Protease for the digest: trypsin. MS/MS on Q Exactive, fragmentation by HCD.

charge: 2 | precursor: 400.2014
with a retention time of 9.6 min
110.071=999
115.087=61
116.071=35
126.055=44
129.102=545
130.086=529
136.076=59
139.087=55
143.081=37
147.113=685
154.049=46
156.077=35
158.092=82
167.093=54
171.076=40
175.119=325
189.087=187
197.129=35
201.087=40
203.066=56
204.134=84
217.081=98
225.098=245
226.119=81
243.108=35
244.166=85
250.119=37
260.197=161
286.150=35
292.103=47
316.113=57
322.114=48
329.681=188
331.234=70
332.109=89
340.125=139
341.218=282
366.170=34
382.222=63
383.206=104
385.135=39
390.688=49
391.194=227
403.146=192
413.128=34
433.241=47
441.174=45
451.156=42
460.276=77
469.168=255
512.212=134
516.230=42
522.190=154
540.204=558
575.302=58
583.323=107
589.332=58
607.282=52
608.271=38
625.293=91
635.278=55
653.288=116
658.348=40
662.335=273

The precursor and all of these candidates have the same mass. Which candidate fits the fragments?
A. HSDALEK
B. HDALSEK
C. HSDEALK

Candidate C. Matches among the b and y ions: 7 for A, 3 for B and 11 for C.

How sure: 99%
Marked peaks: immonium H = 110.071, y1-H2O = 129.102, y1-NH3 = 130.086, y1 = 147.113, int. EA = 201.087, int. SD = 203.066, b2 = 225.098, y2 = 260.197, int. DEA = 316.113, b3-H2O = 322.114, y3 = 331.234, int. SDE = 332.109, b3 = 340.125, parent-H2O²⁺ = 391.194, int. SDEA = 403.146, a4 = 441.174, b4-H2O = 451.156, y4 = 460.276, b4 = 469.168, a5 = 512.212, b5-H2O = 522.190, b5 = 540.204, y5 = 575.302, a6 = 625.293, b6-H2O = 635.278, b6 = 653.288, y6 = 662.335